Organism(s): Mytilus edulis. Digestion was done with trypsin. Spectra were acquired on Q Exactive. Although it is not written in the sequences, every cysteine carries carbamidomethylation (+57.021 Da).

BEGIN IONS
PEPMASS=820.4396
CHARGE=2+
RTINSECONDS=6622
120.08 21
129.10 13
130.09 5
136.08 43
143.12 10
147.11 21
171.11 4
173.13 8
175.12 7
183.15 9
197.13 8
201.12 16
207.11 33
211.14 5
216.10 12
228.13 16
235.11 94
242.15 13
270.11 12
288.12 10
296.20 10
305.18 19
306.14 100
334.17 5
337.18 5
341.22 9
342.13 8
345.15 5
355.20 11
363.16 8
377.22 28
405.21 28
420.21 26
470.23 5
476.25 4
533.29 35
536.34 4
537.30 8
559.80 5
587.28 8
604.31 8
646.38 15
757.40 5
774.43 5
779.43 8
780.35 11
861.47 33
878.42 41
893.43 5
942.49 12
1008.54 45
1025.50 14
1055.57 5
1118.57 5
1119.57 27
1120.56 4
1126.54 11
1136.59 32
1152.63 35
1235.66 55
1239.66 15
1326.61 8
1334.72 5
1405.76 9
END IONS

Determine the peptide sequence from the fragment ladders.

The neutral mass of the precursor (m/z 820.4396, 2+) is 1638.865 Da.

Reading from the C-terminal end, the y series starts at water plus a proton (19.018):
y1 147.11: +128.09 = K
y3 305.18: +158.07 = maybe A + S, or G + T; order not shown
y4 420.21: +115.03 = a gap consistent with D
y5 533.29: +113.08 = L/I
y6 646.38: +113.09 = L/I
y7 774.43: +128.05 = Q
y8 861.47: +87.04 = S
y9 1008.54: +147.07 = F
y10 1136.59: +128.05 = Q
y11 1235.66: +99.07 = V
y12 1334.72: +99.06 = V
y13 1405.76: +71.04 = A
The gap from the last y ion to the whole peptide (MH+) is 234.11, which corresponds to maybe A + Y, or F + S, or H + P; order not shown

With a proton (1.007) as the starting point, the b ladder from the N-terminus reads:
b2 235.11: +234.10 = maybe A + Y, or F + S, or H + P; order not shown
b3 306.14: +71.03 = A
b4 405.21: +99.07 = V

Reading, N- to C-terminus: <234.10>AVVQFSQLL<115.03><158.07>K (unresolved stretches are given as masses). I and L are not distinguished.

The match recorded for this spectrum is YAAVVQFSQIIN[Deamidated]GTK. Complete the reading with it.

234.10 = YA (calculated 234.100)
115.03 = N[Deamidated] (calculated 115.027)
158.07 = GT (calculated 158.069)
Whole peptide: calculated 1638.862 Da, measured 1638.865.

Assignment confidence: secure, 99%
Assignments:
147.11  y1+
305.18  y3+
420.21  y4+
533.29  y5+
646.38  y6+
774.43  y7+
861.47  y8+
1008.54  y9+
1136.59  y10+
1235.66  y11+
1334.72  y12+
1405.76  y13+
235.11  b2+
306.14  b3+
405.21  b4+
129.10  y1-H2O+
130.09  y1-NH3+
757.40  y7-NH3+
1118.57  y10-H2O+
1119.57  y10-NH3+
559.80  y10-H2O++
207.11  a2+
377.22  a4+
143.12  internal-AV-CO
171.11  internal-AV
216.10  internal-SQ
228.13  internal-VQ
242.15  internal-QI
341.22  internal-AAVV
345.15  internal-QFS-H2O
363.16  internal-QFS
476.25  internal-FSQI
120.08  Imm-F
136.08  Imm-Y